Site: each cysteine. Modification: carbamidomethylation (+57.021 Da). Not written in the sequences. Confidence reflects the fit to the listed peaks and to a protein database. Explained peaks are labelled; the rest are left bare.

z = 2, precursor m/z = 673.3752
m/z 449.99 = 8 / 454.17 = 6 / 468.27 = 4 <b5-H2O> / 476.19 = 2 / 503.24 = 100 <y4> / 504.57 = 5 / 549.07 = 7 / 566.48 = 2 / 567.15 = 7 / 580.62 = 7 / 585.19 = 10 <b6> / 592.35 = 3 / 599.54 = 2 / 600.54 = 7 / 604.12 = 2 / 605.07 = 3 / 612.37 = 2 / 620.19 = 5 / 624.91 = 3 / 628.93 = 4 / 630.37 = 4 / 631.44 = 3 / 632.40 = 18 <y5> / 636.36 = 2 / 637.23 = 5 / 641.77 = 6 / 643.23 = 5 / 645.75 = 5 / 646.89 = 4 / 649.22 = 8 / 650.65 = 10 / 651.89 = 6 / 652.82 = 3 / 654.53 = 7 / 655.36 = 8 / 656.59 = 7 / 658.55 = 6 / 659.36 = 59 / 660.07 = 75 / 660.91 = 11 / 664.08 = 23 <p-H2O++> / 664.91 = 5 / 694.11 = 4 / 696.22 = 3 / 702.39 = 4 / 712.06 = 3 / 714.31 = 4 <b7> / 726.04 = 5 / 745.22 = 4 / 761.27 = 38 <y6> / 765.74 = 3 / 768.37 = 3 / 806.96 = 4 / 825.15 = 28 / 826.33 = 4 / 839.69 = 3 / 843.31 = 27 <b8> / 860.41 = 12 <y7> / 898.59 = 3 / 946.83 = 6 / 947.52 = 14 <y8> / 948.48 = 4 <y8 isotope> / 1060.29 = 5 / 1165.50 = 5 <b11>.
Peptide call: VSVISVEEPPQR[Label:13C(6)]
How sure: 99%
Not ruled out: none close
Modified residues: a heavy SILAC label on R12; Elemental formula: C52[13C]6H98N16O20; Theoretical neutral mass: 1344.7345 Da; Precursor error: +1.0 ppm; Cleavages seen: 6 of 11; From protein: Electron transfer flavoprotein subunit beta (Etfb, Q9DCW4); Residues: 222-233; Order taken from the database: V1-I4, P9-Q11

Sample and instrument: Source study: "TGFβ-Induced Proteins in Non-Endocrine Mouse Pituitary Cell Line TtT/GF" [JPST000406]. Sample source (organism): Mus musculus. Conditions of this sample: strain: TtT/GF; material: cultured cells; silac mix: vehicle (light) and SB431542 TGFβ receptor I inhibitor (heavy); fraction: fraction 5. Protease: trypsin. Instrument: LTQ Orbitrap. Expect fragment mass errors of up to 0.5 m/z.